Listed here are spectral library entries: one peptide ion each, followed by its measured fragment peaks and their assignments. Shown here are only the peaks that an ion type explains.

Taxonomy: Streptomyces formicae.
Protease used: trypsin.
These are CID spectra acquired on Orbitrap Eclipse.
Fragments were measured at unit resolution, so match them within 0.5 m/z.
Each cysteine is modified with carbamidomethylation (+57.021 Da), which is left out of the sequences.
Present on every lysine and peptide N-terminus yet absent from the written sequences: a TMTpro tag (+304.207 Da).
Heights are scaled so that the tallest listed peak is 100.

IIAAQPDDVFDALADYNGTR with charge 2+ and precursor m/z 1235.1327
390.2	10	a1
418.2	38	b1
419.3	10	b1+i
531.3	38	b2
532.3	10	b2+i
602.4	42	b3
603.4	17	b3+i
610.3	47	y5
611.3	18	y5+i
673.5	46	b4
674.4	19	b4+i
773.6	12	a5
796.4	17	y7
797.4	8	y7+i
801.5	100	b5
802.5	46	b5+i
909.3	14	y8
980.5	82	y9
981.4	65	y9+i
1013.6	24	b7
1095.4	9	y10
1128.6	43	b8
1129.6	29	b8+i
1341.6	35	y12
1374.7	10	b10
1375.7	10	b10+i
1456.6	28	y13
1489.8	38	b11
1560.8	11	b12
1561.7	13	b12+i
1668.7	86	y15
1673.8	7	b13
1779.7	25	y16-NH3
1859.9	18	b15
1938.8	14	y18
Probability: 99%